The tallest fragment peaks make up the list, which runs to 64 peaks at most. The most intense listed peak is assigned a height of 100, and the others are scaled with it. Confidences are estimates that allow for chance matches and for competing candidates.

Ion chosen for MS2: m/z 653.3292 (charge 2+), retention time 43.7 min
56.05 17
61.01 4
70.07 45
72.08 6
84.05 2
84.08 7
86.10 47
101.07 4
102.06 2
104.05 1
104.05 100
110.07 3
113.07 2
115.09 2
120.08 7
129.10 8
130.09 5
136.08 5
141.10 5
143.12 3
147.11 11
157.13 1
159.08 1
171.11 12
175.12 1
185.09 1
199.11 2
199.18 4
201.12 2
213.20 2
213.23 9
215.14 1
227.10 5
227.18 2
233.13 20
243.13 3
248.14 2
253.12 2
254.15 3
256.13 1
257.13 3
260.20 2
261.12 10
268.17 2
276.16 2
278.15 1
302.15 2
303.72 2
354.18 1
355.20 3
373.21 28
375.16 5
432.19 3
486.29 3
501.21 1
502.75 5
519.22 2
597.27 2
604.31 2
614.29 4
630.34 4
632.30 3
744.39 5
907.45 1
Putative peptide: LGMPYNGSLPEK
Match probability: 0.99
Mods: none
Formula: C58H92N14O18S
Mass error: +0.3 ppm
Bond coverage: 9 of 11
Protein match: MMPL/SSD domain (R53137_KAKDMLNK_01120, A0ABM9MXN6)
Taxon: Fructobacillus tropaeoli
Neutral mass: 1304.644 Da
Order taken from the database: L1-G2, G7-S8
Interpreted peaks:
70.07,P immonium
84.05,E-H2O immonium
84.08,K-NH3 immonium
86.10,L/I immonium
102.06,E immonium
104.05,M immonium
129.10,y1-H2O+
130.09,y1-NH3+
136.08,Y immonium
143.12,a2+
147.11,y1+
171.11,b2+
199.11,internal-PE-CO
201.12,internal-SL
227.10,internal-PE
233.13,internal-PY-CO
261.12,internal-PY
276.16,y2+
302.15,b3+
355.20,y3-H2O+
373.21,y3+
375.16,internal-PYN
432.19,internal-PYNG
486.29,y4+
502.75,y9++
519.22,internal-PYNGS
630.34,y6+
632.30,internal-PYNGSL
744.39,y7+
907.45,y8+

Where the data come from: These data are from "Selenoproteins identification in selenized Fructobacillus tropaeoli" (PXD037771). Taxonomy: Fructobacillus tropaeoli. Sample details: strain: CRL 2034; material: cell-free extract; medium: MRSf; time: 24 h growth; extract: size-exclusion chromatography selenium peak fraction, trypsin digest. For digestion, trypsin was used. Fragmentation: HCD; instrument: Q Exactive HF.